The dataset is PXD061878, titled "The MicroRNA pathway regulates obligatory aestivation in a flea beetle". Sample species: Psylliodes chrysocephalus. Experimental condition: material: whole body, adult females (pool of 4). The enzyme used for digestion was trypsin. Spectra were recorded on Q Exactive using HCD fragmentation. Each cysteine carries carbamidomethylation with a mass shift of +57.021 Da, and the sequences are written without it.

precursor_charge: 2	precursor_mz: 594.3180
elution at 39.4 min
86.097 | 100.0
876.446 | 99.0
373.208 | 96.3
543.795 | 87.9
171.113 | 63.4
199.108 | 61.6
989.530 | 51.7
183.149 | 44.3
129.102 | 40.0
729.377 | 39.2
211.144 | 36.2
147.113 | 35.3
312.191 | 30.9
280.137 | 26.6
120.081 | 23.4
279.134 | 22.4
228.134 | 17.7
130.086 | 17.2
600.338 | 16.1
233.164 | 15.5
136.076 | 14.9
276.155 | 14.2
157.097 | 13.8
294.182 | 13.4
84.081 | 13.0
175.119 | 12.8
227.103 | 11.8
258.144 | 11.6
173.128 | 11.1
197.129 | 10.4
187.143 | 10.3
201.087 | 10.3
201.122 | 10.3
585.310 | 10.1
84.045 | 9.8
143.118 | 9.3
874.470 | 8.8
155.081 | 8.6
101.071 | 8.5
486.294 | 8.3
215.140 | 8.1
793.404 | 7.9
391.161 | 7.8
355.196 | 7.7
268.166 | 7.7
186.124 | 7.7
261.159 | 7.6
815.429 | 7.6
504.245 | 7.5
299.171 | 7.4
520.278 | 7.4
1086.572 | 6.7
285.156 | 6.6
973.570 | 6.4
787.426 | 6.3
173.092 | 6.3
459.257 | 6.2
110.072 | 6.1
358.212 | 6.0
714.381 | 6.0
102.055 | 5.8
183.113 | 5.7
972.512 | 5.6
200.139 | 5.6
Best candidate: TPLFENLPEK [almost certain]
Modified residues: none | Molecular formula: C55H86N12O17 | Bonds covered: 9 of 9 | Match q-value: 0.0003 | Protein: 3-hydroxyacyl-CoA dehydrogenase type-2 (PSYICH_LOCUS13078, A0A9P0D7C0) | Species: Psylliodes chrysocephalus | Neutral mass: 1186.621 Da
Fragment ions:
y1: 147.11
y2: 276.16
y3: 373.21
y4: 486.29
y5: 600.34
y6: 729.38
y7: 876.45
y8: 989.53
y9(2+): 543.80
b2: 199.11
b3: 312.19
b4: 459.26
b7: 815.43
y1-H2O: 129.10
y1-NH3: 130.09
y2-H2O: 258.14
y3-H2O: 355.20
y8-NH3: 972.51
b3-H2O: 294.18
a2: 171.11
parent-H2O(2+): 585.31
int PL-CO: 183.15
int NL-CO: 200.14
int PL: 211.14
int PE: 227.10
int NL: 228.13
int LF-CO: 233.16
int LF: 261.16
int PLF: 358.21
int FEN: 391.16
int LFEN: 504.25
int PLFENL: 714.38
immonium E-H2O: 84.05
immonium K-NH3: 84.08
immonium L/I: 86.10
immonium E: 102.06
immonium F: 120.08